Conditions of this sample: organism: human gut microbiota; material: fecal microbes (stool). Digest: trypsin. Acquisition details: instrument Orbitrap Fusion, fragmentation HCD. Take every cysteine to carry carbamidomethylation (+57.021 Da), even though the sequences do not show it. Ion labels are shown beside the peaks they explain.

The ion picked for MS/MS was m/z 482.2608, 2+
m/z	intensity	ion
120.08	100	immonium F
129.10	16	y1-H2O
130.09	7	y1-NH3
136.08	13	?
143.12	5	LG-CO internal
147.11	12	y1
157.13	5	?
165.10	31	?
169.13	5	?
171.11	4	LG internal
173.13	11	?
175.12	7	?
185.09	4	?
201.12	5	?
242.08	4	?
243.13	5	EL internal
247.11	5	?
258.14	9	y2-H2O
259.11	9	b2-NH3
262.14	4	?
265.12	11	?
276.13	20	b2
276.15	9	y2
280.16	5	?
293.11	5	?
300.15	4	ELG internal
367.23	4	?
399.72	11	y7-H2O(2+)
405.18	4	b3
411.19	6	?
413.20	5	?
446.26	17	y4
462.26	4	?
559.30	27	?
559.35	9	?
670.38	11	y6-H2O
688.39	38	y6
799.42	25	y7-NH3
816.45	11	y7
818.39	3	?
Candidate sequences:
* FQELGLEK	leaning, 70%
* FQEIGLEK	doubtful, 25%
Precursor neutral mass: 962.507 Da